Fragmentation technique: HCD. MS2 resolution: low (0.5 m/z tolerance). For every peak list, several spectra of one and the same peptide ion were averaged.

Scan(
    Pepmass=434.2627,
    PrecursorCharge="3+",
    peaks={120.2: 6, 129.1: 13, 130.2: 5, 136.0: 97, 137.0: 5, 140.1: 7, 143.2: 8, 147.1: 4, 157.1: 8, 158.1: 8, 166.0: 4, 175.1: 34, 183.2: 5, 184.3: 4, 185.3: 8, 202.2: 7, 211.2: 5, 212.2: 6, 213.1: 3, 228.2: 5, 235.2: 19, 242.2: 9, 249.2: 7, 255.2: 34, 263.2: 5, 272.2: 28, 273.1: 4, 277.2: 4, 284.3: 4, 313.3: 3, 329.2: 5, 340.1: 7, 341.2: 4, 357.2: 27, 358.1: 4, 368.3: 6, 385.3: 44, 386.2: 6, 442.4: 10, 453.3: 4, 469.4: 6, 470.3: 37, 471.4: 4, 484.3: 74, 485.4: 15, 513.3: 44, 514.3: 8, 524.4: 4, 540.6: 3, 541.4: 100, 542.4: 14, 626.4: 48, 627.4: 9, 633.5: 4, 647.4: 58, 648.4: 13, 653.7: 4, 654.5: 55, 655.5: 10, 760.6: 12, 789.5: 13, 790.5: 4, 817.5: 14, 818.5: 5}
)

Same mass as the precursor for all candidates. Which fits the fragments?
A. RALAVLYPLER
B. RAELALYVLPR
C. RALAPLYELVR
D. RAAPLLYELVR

Choose B, RAELALYVLPR.

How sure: 99%
Annotation: a1 = 129.1 | imm Y = 136.0 | y1-H2O = 157.1 | y1 = 175.1 | b2-NH3 = 211.2 | b2 = 228.2 | y2-NH3 = 255.2 | y2 = 272.2 | a3 = 329.2 | b3 = 357.2 | b3 iso1 = 358.1 | y3-NH3 = 368.3 | y3 = 385.3 | y3 iso1 = 386.2 | a4 = 442.4 | b4 = 470.3 | b4 iso1 = 471.4 | y4 = 484.3 | y4 iso1 = 485.4 | b5 = 541.4 | b5 iso1 = 542.4 | y5 = 647.4 | y5 iso1 = 648.4 | b6 = 654.5 | b6 iso1 = 655.5 | y6 = 760.6 | b7 = 817.5 | b7 iso1 = 818.5